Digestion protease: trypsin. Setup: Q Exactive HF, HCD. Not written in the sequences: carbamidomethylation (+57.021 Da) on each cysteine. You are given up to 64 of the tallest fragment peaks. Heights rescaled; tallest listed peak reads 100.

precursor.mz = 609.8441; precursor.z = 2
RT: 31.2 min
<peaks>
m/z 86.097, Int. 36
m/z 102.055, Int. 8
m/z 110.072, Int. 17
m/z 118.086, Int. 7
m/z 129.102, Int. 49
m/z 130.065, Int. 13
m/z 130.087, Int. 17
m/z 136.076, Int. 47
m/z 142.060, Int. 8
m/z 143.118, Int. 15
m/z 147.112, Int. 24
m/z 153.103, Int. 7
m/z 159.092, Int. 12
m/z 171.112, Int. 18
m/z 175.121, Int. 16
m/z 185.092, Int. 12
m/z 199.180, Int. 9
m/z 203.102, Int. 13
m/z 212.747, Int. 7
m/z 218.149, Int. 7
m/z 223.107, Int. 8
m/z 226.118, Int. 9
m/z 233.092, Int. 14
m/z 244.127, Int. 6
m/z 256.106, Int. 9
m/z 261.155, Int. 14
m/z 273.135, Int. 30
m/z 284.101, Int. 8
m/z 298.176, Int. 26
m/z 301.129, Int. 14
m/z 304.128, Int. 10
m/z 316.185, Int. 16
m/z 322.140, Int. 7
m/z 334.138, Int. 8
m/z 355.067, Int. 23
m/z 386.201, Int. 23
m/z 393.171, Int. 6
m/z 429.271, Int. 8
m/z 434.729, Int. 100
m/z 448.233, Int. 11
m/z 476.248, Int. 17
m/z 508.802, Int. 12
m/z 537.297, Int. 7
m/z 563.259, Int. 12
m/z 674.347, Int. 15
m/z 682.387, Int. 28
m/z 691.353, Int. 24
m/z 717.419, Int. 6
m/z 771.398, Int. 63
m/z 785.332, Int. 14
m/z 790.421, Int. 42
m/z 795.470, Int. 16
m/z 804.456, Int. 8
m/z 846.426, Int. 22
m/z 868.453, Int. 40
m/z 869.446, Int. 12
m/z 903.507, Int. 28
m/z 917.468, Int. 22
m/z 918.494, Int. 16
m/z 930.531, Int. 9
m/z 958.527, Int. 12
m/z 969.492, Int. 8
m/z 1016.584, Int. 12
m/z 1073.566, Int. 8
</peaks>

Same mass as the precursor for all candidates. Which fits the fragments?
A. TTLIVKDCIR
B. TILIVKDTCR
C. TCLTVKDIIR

Candidate A: TTLIVKDCIR. b and y ions matched: 11 for A, 1 for B and 1 for C.

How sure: fairly confident
Marked peaks: imm(L/I) 86.097; y1+ 175.121; b2-H2O+ 185.092; b2+ 203.102; b3-H2O+ 298.176; b3+ 316.185; b4+ 429.271; y3+ 448.233; y8++ 508.802; y4+ 563.259; y5+ 691.353; y6+ 790.421; y7+ 903.507; y8+ 1016.584
Likely interfering peptide: YSTPPGEALER (2+), giving y6+ 674.347; y7+ 771.398; y8+ 868.453; y9+ 969.492